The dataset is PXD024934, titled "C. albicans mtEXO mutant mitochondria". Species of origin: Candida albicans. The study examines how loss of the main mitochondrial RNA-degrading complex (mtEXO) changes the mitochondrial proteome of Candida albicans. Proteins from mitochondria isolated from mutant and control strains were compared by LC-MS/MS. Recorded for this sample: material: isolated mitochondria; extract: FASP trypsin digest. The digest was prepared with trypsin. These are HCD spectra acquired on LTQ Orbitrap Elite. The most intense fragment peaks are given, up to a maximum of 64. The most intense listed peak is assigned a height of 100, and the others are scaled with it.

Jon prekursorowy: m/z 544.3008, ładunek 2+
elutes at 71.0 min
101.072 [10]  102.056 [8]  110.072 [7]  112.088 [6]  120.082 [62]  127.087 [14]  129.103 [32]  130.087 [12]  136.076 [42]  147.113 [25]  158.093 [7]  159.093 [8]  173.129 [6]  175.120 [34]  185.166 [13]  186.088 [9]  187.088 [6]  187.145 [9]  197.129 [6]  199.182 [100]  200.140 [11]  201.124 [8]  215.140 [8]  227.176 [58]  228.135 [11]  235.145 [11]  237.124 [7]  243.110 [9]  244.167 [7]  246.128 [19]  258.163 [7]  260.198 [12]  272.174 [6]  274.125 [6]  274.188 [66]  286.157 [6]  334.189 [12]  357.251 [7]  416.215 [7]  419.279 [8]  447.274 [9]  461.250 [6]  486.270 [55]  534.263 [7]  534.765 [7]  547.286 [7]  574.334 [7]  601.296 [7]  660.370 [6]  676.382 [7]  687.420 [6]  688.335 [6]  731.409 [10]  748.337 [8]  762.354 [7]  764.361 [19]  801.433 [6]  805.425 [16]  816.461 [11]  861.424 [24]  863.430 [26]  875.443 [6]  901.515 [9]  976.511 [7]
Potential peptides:
* IIIDDEELK (confidence 99%)
Chemical formula: C48H82N10O18
Calculated monoisotopic mass: 1086.5809 Da
Precursor error: +5.7 ppm
Explained intensity: 29%
From protein: Phospholipid/glycerol acyltransferase domain-containing protein (CAALFM_C209070CA, A0A1D8PIC6)
Organism: Candida albicans
Residues the ladder does not order: D4-E7
Assigned peaks: y_1 (147.113), y_2 (260.198), y_6 (748.337), y_7 (861.424), b_2 (227.176), y_1-H2O (129.103), y_1-NH3 (130.087), a_2 (199.182), Imm-E (102.056)
Probable second peptide in the scan: GQGLALSLGDR, 2+, precursor 543.80. Ions: y_1 (175.120), b_2 (186.088), b_3 (243.110), y_5 (547.286), y_6 (660.370), y_7 (731.409), y_9 (901.515)